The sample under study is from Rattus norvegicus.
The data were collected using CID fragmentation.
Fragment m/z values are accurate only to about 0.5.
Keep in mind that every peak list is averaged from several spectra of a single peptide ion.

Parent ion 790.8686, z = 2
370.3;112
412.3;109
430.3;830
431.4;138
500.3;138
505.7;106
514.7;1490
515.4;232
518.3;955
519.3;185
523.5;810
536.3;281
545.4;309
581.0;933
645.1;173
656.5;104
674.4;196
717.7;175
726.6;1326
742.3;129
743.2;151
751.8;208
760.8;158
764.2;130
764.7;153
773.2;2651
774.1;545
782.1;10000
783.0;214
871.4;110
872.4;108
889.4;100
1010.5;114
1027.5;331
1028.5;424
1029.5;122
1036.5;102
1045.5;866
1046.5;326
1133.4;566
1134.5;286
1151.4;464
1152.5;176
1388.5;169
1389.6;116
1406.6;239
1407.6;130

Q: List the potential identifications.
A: EYKDQNEEDVRR - very high, 99%

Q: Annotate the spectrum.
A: 430.3 is y3, 545.4 is y4, 674.4 is y5, 1045.5 is y8, 523.5 is y8++, 581.0 is y9++, 726.6 is y11++, 536.3 is b4, 1151.4 is b9, 1406.6 is b11, 1027.5 is y8-H2O, 1028.5 is y8-NH3, 518.3 is b4-H2O, 1133.4 is b9-H2O, 514.7 is y8-H2O++ or y8-NH3++, 782.1 is precursor-H2O++, 431.4 is y3 iso1, 1029.5 is y8-NH3 iso1, 1046.5 is y8 iso1, 1152.5 is b9 iso1, 1407.6 is b11 iso1

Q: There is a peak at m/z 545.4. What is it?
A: Identity of m/z 545.4: y4 - the last 4 residues (DVRR), charge 1+.

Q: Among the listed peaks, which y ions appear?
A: y3, y4, y5, y8, y9 and y11.

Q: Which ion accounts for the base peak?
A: The peak at m/z 782.1 belongs to precursor-H2O++, i.e. the whole peptide after loss of water.